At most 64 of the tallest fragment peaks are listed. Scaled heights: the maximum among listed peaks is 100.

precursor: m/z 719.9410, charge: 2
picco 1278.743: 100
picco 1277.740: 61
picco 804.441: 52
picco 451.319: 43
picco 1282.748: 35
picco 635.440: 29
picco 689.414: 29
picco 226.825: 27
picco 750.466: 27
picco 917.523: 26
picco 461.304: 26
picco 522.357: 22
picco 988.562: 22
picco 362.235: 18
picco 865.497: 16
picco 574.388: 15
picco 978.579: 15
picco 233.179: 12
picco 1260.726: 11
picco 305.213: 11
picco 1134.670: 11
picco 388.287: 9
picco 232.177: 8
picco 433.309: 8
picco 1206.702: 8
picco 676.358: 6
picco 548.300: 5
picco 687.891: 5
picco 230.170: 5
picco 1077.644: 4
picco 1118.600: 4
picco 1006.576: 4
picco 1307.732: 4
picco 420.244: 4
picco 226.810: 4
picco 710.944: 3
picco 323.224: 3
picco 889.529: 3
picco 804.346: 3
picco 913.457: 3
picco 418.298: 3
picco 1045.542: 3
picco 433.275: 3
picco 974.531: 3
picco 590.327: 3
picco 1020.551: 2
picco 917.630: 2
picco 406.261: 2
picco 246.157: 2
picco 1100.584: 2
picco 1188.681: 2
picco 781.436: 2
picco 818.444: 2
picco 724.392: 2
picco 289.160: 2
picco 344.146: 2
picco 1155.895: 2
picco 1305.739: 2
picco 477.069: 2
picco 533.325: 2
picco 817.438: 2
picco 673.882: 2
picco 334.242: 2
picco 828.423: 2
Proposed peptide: [TMTpro]-GVLN[Deamidated]DLAK[TMTpro], very high
Elemental formula: C52[13C]14H113N11[15N]4O19 | Theoretical neutral mass: 1437.8688 Da | Matched intensity: 49% | Cleavages seen: 7 of 7 | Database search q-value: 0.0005 | Measured neutral mass: 1437.867 Da | Order taken from the database: none
Matched peaks: y1 at 451.319 | y2 at 522.357 | y3 at 635.440 | y4 at 750.466 | y5 at 865.497 | y6 at 978.579 | y7 at 1077.644 | b1 at 362.235 | b2 at 461.304 | b3 at 574.388 | b4 at 689.414 | b5 at 804.441 | b6 at 917.523 | b7 at 988.562 | a1 at 334.242 | a2 at 433.309 | a6 at 889.529 | internal-LN[Deamidated]D at 344.146 | whole tag at 305.213

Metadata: The peptides come from proteins digested with trypsin. Spectrometer: Orbitrap Fusion Lumos.